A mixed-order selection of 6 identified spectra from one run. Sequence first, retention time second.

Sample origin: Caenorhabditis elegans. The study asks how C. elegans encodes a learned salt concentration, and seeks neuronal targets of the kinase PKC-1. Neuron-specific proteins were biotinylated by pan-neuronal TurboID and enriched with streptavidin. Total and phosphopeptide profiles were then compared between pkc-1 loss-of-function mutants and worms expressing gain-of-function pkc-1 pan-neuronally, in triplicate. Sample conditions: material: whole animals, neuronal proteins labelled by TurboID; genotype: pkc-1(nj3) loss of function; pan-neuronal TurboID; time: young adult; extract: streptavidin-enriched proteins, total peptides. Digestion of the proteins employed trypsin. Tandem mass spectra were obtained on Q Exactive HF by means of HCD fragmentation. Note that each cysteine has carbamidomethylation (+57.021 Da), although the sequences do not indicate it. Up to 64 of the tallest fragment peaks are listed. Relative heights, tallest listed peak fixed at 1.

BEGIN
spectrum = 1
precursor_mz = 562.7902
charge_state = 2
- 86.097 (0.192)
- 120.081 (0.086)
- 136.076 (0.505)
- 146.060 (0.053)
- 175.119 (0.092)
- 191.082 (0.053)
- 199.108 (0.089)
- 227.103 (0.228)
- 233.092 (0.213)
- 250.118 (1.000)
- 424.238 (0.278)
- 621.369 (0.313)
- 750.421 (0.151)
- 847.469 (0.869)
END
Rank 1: NYPEFVSLR
Chance of being right: 99%
Fragment ions:
* 250.118 = a2
* 847.469 = y7
* 136.076 = immonium Y
* 621.369 = y5
* 424.238 = y7++
* 227.103 = int(PE)
* 86.097 = immonium L/I
* 750.421 = y6
* 175.119 = y1
* 199.108 = int(PE-CO)
* 120.081 = immonium F
Retention time: 100.8 min

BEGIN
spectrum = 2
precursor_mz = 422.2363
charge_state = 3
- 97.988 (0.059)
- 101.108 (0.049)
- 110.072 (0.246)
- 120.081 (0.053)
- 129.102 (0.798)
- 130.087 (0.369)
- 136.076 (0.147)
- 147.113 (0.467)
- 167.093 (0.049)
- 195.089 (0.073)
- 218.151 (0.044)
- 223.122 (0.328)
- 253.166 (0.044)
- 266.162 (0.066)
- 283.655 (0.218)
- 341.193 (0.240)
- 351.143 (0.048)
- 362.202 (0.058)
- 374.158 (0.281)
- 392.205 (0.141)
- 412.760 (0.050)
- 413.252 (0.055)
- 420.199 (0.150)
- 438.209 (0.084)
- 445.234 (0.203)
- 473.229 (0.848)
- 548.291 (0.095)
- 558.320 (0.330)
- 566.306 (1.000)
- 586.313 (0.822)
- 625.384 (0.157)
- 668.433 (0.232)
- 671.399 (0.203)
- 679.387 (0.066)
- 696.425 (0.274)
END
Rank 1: RGCVLLPQGHK
Chance of being right: 99%
Fragment ions:
* 566.306 = y5
* 473.229 = b4
* 586.313 = b5
* 129.102 = y1-H2O
* 147.113 = y1
* 130.087 = y1-NH3
* 558.320 = a5
* 374.158 = b3
* 110.072 = immonium H
* 341.193 = y3
* 283.655 = y5++
* 445.234 = a4
* 420.199 = int(PQGH)
* 195.089 = int(GH)
* 679.387 = y6
* 266.162 = y2-H2O
* 101.108 = immonium K
* 167.093 = int(GH-CO)
Retention time: 63.7 min

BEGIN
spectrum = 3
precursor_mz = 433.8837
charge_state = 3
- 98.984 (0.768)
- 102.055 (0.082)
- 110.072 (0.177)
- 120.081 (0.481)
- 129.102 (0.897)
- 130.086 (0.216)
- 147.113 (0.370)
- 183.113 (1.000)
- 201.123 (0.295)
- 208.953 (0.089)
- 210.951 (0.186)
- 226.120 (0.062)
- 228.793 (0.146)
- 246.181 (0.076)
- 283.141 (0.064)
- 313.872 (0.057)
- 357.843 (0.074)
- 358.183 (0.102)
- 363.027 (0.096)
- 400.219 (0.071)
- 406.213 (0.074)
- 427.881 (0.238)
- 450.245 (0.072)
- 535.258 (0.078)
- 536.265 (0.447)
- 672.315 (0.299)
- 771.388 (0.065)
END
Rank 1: EVGDKVHECVK
Chance of being right: 99%
Fragment ions:
* 129.102 = y1-H2O
* 536.265 = y9++
* 147.113 = y1
* 672.315 = y5
* 201.123 = a2
* 427.881 = p-H2O+++
* 130.086 = y1-NH3
* 110.072 = immonium H
* 102.055 = a1
* 535.258 = y4
* 246.181 = y2
* 406.213 = y3
* 450.245 = y7++
* 400.219 = int(VGDK)
* 771.388 = y6
Retention time: 58.0 min

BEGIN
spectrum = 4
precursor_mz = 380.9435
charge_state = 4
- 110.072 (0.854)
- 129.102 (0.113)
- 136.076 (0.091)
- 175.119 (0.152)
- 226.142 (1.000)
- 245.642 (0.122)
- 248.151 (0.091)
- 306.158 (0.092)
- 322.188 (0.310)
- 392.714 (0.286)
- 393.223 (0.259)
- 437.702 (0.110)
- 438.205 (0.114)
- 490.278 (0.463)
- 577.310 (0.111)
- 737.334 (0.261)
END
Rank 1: HKNVPAHCSPAFR
Chance of being right: 99%
Fragment ions:
* 110.072 = immonium H
* 490.278 = y4
* 322.188 = y2
* 392.714 = b7++
* 737.334 = y6
* 393.223 = y3
* 175.119 = y1
* 245.642 = y4++
* 438.205 = y7++ M+1
* 577.310 = y5
* 437.702 = y7++
* 306.158 = int(PAH)
* 248.151 = b2-H2O
Retention time: 58.8 min

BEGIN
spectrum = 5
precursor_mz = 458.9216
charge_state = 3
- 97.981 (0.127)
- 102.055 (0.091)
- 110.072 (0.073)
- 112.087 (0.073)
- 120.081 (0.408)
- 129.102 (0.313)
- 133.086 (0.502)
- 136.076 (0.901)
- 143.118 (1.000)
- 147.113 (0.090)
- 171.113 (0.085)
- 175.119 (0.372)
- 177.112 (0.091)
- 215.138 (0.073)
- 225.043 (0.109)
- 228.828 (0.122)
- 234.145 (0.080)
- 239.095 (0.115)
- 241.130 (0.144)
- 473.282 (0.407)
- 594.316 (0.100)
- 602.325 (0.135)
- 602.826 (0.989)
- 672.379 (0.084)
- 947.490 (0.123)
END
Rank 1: GLTRPFTEGQLR
Chance of being right: 99%
Fragment ions:
* 143.118 = a2
* 602.826 = y10++
* 120.081 = immonium F
* 473.282 = y4
* 175.119 = y1
* 602.325 = y5
* 947.490 = y8
* 594.316 = y10-NH3++
* 102.055 = immonium E
* 171.113 = b2
* 672.379 = b6
* 215.138 = int(LT)
* 112.087 = immonium R-NH3
Retention time: 82.1 min

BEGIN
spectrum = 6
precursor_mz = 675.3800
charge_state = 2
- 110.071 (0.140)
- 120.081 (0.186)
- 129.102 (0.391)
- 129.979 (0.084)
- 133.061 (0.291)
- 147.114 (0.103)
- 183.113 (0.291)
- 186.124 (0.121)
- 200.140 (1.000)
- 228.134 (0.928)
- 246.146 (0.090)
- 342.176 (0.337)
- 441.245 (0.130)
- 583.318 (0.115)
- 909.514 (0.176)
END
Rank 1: NLNVGAVVHSLLN
Chance of being right: 99%
Fragment ions:
* 200.140 = a2
* 228.134 = b2
* 342.176 = b3
* 133.061 = y1
* 909.514 = y9
* 110.071 = immonium H
* 441.245 = b4
* 583.318 = y5
* 246.146 = y2
Retention time: 136.4 min